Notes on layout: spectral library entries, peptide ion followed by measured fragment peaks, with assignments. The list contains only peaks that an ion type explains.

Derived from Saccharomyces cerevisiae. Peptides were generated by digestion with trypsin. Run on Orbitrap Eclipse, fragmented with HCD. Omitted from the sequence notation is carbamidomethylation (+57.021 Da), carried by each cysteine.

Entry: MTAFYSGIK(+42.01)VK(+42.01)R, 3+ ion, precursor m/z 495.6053
126.092	32	Imm-K(ac)-NH3
136.076	22	Imm-Y
143.118	6	Imm-K(ac)
145.097	3	int. TA-CO
173.092	3	int. TA
175.119	26	y1
191.118	10	int. AF-CO
205.101	12	a2
215.086	8	b2-H2O
219.114	7	int. AF
222.651	3	y3++
233.096	8	b2
240.135	4	int. SGI-H2O
242.187	6	int. K(+42.01)V-CO
251.103	3	int. YS
258.145	3	int. SGI
270.182	4	int. K(+42.01)V
283.145	7	int. FY-CO
284.198	4	int. IK(+42.01)
286.123	12	b3-H2O
304.133	8	b3
307.704	14	y4++
311.140	3	int. FY
320.162	5	int. TAF
328.199	7	y2-NH3
341.219	4	int. GIK(+42.01)
345.225	30	y2
364.246	5	y5++
382.177	3	int. AFY
423.207	7	a4
427.267	4	y3-NH3
444.294	61	y3
451.202	6	b4
596.257	3	b5-H2O
597.373	4	y4-NH3
614.399	100	y4
727.485	10	y5
740.308	5	b7-H2O
758.319	4	b7
784.505	28	y6
853.528	3	y7-H2O
871.537	32	y7
1016.590	3	y8-H2O
1034.601	19	y8
1181.669	4	y9
Assignment confidence: 90%

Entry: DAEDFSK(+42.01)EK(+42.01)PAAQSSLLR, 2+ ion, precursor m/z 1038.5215
159.077	3	a2
175.119	6	y1
187.072	5	b2
201.087	1	int. AE
227.067	1	int. ED-H2O
235.108	2	int. FS
240.135	3	int. PAA
245.077	2	int. ED
258.145	4	int. SK(+42.01)
263.103	1	int. DF
282.146	1	int. K(+42.01)E-H2O
288.204	2	y2
298.105	1	b3-H2O
300.156	4	int. K(+42.01)E
316.115	4	b3
368.193	2	int. PAAQ
369.177	1	int. SK(+42.01)E-H2O
387.188	3	int. SK(+42.01)E
401.287	2	y3
413.131	2	b4-H2O
431.142	9	b4
452.252	1	int. K(+42.01)EK(+42.01)-H2O
470.261	4	int. K(+42.01)EK(+42.01)
488.320	3	y4
534.257	1	int. FSK(+42.01)E
550.215	2	a5
557.295	2	int. SK(+42.01)EK(+42.01)
575.352	9	y5
578.211	4	b5
647.232	1	b6-H2O
665.243	2	b6
686.387	1	y6-NH3
703.411	7	y6
774.449	7	y7
817.337	2	b7-H2O
835.349	1	b7
845.485	4	y8
924.526	2	y9-H2O
925.513	4	y9-NH3
942.539	100	y9
946.382	2	b8-H2O
964.393	2	b8
1094.631	1	y10-H2O
1112.645	28	y10
1116.490	1	b9-H2O
1223.676	3	y11-H2O
1241.689	27	y11
1411.797	11	y12
1480.813	2	y13-H2O
1498.830	18	y13
1645.898	2	y14
Assignment confidence: 90%

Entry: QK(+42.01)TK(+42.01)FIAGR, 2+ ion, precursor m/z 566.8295
120.081	2	Imm-F
126.092	37	Imm-K(ac)-NH3
129.066	1	int. AG
158.093	2	y1-NH3
175.120	9	y1
215.115	2	y2-NH3
232.141	13	y2
254.151	5	int. K(+42.01)T-H2O
272.162	5	int. K(+42.01)T
281.162	5	b2-H2O
282.146	22	b2-NH3
286.152	3	y3-NH3
290.188	1	int. K(+42.01)F-CO
299.173	8	b2
303.179	32	y3
318.182	1	int. K(+42.01)F
367.223	2	y6++
382.210	9	b3-H2O
383.194	8	b3-NH3
399.236	1	y4-NH3
400.220	6	b3
416.263	25	y4
417.747	2	y7++
419.230	3	int. TK(+42.01)F
502.800	2	y8++
546.305	1	y5-NH3
552.316	2	b4-H2O
553.300	10	b4-NH3
557.823	100	parent-H2O++
563.331	42	y5
699.384	4	b5-H2O
700.371	3	b5-NH3
733.437	24	y6
812.468	3	b6-H2O
816.472	2	y7-H2O
817.463	2	y7-NH3
834.484	65	y7
883.504	1	b7-H2O
1004.590	5	y8
Assignment confidence: 90%

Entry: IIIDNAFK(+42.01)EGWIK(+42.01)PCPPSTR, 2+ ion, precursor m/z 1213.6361
158.093	2	y1-NH3
159.093	2	Imm-W
175.119	6	y1
199.181	13	a2
227.176	11	b2
230.078	5	int. DN
268.166	3	int. K(+42.01)P
276.168	5	y2
300.157	2	int. K(+42.01)E
301.115	6	int. DNA
318.182	3	int. FK(+42.01)
333.155	2	int. NAF
342.203	2	int. IID
343.163	6	int. IDN
389.220	2	int. AFK(+42.01)
414.200	11	int. IDNA
447.224	3	int. FK(+42.01)E
448.185	3	int. DNAF
455.289	2	b4
456.245	4	int. IIDN
460.253	4	y4
486.236	3	int. EGWI
540.280	16	y5-NH3
543.255	4	int. K(+42.01)EGW
552.304	4	b5-NH3
557.305	37	y5
623.343	5	b6-NH3
640.369	9	b6
656.341	2	b11-H2O++
717.333	2	y6
787.437	3	b7
797.362	4	y7-NH3
814.389	100	y7
940.520	2	b8-NH3
967.472	3	y8-NH3
984.495	44	y8
1097.580	24	y9
1283.665	10	y10
1340.681	43	y11
1451.721	4	y12-H2O
1469.727	25	y12
1639.831	22	y13
1786.897	15	y14
1787.902	21	y14 M+1
1857.928	5	y15
Assignment confidence: 90%